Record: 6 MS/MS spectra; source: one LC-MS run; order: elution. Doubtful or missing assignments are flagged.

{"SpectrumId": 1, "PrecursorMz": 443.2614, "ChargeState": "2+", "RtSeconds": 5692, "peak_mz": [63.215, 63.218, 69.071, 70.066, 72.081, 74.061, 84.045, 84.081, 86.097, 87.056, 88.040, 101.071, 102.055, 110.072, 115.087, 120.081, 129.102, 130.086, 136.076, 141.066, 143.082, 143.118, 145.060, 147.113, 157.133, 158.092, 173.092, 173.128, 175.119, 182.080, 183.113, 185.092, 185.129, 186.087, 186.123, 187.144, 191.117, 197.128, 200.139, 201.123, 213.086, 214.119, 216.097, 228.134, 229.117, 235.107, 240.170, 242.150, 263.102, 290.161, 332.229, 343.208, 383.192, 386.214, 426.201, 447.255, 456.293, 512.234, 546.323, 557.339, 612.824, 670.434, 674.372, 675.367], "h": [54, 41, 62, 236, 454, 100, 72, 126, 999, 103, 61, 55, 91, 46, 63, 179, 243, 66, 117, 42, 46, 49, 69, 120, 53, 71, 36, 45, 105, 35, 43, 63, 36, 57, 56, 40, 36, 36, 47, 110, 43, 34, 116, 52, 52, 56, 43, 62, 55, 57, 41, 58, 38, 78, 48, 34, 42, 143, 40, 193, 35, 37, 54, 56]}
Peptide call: SGAITLPAR
Match probability: 85%
Alternative assignments: -
Modifications: none
Mass error: +0.3 ppm
Cleavages seen: 6 of 8
Assigned peaks: 70.066 immonium P, 74.061 immonium T, 86.097 immonium L/I, 145.060 b2, 158.092 y1-NH3, 175.119 y1, 216.097 b3, 242.150 int GAI, 343.208 y3, 456.293 y4, 557.339 y5

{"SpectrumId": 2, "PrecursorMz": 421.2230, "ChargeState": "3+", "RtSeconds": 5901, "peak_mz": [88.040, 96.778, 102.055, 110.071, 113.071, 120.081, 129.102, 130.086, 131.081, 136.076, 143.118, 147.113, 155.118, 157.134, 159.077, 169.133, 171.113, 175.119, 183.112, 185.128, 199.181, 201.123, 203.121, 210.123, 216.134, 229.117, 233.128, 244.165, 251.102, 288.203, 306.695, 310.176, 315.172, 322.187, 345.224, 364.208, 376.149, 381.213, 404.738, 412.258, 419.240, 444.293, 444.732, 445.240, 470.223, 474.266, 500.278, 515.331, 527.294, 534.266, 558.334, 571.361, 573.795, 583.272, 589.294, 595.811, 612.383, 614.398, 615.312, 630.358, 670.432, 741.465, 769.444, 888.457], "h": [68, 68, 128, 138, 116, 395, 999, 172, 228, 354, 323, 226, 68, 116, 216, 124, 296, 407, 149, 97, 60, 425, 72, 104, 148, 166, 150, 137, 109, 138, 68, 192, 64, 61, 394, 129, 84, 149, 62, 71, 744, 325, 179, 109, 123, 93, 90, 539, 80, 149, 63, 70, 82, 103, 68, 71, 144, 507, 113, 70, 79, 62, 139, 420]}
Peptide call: ASSKPGSIDPFR
Match probability: 99%
Alternative assignments: -
Modifications: none
Mass error: +0.7 ppm
Cleavages seen: 8 of 11
Assigned peaks: 88.040 immonium D, 120.081 immonium F, 131.081 a2, 159.077 b2, 175.119 y1, 210.123 y3(2+), 315.172 y5-H2O(2+), 322.187 y2, 419.240 y3, 444.732 y8(2+), 470.223 int PGSID, 534.266 y4, 595.811 y11(2+), 615.312 b7, 888.457 y8

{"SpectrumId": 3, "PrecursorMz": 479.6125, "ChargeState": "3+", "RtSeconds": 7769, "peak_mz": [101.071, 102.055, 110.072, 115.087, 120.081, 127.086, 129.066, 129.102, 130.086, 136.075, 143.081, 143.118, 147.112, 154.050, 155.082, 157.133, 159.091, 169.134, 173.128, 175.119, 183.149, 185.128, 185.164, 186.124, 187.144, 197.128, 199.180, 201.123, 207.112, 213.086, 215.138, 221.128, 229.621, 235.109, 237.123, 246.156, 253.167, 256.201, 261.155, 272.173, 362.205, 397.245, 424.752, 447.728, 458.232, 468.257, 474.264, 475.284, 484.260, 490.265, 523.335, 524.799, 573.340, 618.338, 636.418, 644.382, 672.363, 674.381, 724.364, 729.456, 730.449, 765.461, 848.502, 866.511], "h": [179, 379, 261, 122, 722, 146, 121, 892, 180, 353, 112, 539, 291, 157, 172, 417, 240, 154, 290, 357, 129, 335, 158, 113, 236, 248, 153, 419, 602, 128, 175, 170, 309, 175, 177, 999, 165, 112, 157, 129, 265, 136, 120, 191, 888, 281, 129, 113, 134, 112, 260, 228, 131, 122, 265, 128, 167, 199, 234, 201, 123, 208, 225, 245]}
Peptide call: unassigned

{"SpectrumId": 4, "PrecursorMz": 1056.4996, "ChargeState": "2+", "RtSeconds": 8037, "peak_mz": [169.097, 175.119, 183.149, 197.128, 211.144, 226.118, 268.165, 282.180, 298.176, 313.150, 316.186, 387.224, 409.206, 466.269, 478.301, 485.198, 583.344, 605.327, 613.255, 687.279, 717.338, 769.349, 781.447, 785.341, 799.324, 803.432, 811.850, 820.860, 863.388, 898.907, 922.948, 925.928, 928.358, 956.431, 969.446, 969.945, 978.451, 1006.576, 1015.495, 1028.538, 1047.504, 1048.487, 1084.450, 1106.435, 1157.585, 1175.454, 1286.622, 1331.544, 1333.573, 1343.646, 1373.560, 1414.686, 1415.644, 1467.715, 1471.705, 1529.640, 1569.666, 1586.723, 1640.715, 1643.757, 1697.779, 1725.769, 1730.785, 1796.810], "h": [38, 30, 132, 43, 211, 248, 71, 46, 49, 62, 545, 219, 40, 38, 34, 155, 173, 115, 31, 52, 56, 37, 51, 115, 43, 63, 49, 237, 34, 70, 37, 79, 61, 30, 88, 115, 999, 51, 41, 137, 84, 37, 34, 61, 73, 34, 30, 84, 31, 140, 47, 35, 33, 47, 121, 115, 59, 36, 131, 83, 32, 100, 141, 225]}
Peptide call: GVPQSGDGAGEEPQPTPVAPLS + a sodium ion in place of a proton (+21.982 Da) (site open)
Match probability: 90%
Alternative assignments: -
Assigned peaks: 268.165 int PVA, 282.180 int APL, 298.176 y3-H2O, 313.150 int PQS, 316.186 y3, 387.224 y4, 466.269 int PTPVA, 478.301 int PVAPL, 485.198 int PQSGD, 583.344 y6, 769.349 b9, 781.447 y8, 1047.504 parent-H2O(2+), 1106.435 b12, 1157.585 y11, 1286.622 y12, 1331.544 b14, 1343.646 y13, 1414.686 y14, 1471.705 y15, 1529.640 b16, 1586.723 y16, 1643.757 y17, 1697.779 a18, 1725.769 b18, 1730.785 y18, 1796.810 b19

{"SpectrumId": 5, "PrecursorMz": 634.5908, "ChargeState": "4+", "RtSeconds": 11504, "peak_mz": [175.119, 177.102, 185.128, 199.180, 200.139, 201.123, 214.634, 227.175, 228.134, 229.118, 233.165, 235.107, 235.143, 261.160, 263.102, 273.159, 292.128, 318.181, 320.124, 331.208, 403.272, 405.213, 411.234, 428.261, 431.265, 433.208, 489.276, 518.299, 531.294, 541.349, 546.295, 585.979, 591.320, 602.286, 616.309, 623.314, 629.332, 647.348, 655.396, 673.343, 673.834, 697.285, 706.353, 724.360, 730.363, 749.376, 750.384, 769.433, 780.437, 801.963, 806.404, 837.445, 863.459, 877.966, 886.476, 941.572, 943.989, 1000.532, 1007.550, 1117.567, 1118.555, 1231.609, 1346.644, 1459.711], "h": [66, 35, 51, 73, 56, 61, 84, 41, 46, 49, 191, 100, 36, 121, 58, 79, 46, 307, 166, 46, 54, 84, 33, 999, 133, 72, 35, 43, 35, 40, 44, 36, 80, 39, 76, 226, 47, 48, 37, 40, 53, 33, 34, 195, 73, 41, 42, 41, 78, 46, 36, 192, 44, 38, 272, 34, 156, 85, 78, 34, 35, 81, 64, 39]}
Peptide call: GLFIIDPDGVIMH(cam)STINNLPVGR
Match probability: 15%
Alternative assignments: GLFIIDPDGVIM(cam)HSTINNLPVGR, probability 10%; GLFIIDPD(cam)GVIMHSTINNLPVGR, probability 5%; GLFIID(cam)PDGVIMHSTINNLPVGR, probability 5%
Positional isomers that this scan does not fully resolve.
Assigned peaks for the first candidate: 175.119 y1, 214.634 y4(2+), 318.181 b3, 331.208 y3, 403.272 a4, 411.234 y4-NH3, 428.261 y4, 431.265 b4, 541.349 y5, 769.433 y7

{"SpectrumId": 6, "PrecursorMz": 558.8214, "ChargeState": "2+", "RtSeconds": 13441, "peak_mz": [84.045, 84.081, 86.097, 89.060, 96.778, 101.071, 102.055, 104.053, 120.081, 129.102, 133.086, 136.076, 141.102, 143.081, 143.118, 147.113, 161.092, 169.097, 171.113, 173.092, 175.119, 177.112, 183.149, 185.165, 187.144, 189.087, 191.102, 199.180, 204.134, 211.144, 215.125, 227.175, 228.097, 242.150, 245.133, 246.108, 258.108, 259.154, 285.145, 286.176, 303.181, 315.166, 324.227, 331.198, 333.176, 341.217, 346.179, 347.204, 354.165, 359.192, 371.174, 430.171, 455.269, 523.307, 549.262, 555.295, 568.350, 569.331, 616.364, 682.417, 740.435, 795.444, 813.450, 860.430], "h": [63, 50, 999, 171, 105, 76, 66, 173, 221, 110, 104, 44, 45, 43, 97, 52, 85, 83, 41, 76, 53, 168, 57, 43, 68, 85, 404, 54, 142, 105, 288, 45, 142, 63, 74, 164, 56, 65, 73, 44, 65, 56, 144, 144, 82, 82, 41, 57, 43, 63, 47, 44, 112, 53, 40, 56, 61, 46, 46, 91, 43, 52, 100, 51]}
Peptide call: TSGIPILMLTA
Match probability: 99%
Alternative assignments: -
Modifications: none
Mass error: +2.0 ppm
Cleavages seen: 7 of 10
Assigned peaks: 86.097 immonium L/I, 104.053 immonium M, 161.092 a2, 173.092 y2-H2O, 189.087 b2, 191.102 y2, 228.097 b3-H2O, 246.108 b3, 286.176 y3-H2O, 324.227 int IPI, 331.198 a4, 346.179 int MLT, 359.192 b4, 455.269 int PILM, 568.350 int PILML, 569.331 b6, 682.417 b7, 740.435 y7-H2O, 795.444 b8-H2O, 813.450 b8

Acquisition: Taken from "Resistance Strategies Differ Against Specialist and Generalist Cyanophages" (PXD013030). Proteins extracted in 2% SDC with sonication, reduced, alkylated and digested twice with trypsin, desalted on C18 tips; label-free reverse-phase nanoLC (180 min gradient) on a Q Exactive Plus, positive mode, top-10 HCD. Recorded for this sample: organism: Synechococcus; treatment: cyanophage infection. Proteins were proteolysed with trypsin. Which fragmentation method? HCD.